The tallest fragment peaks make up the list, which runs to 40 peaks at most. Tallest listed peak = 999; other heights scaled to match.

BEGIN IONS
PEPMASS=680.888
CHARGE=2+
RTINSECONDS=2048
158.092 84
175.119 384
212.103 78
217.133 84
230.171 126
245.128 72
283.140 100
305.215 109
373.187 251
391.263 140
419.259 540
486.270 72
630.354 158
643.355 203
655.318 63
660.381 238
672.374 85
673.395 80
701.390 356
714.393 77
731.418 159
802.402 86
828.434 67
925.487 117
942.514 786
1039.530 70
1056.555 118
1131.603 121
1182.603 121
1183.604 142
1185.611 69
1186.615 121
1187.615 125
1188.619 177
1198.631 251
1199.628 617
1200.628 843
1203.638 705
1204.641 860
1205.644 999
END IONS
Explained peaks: y_1 +R 175.12 | y_5 660.38 | y_6 +A 731.42 | y_8 +PN 942.51 | b_1 +[+304.2071]-N 419.26 | b_3 +PN 630.35 | b_4 +A 701.39 | y_1-NH3 158.09 | y_5-NH3 643.36 | y_6-NH3 714.39 | y_7-NH3 828.43 | y_8-NH3 925.49 | a_1 391.26 | a_4 673.40 | parent-NH3²⁺ 672.37 | int(PNA) 283.14 | int(PFQ) 373.19 | int(PFQI) 486.27 | int(PNAPFQ) 655.32 | cleaved tag 305.22
Peptide candidates:
* [+304.2071]-NPNAPFQIR (very strong)
Modifications: a TMTpro tag on the N-terminus | Calculated monoisotopic mass: 1359.7584 Da | Matched intensity: 41% | Cleavages seen: 4 of 8 | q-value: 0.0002 | Protein match: STAGA complex 65 subunit gamma (SUPT7L, O94864) | Observed mass: 1359.761 Da

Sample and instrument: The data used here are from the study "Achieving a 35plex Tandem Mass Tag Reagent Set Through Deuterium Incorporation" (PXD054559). Species sampled: Homo sapiens. Sample details: material: cells. enzyme=trypsin. Fragmentation type: HCD.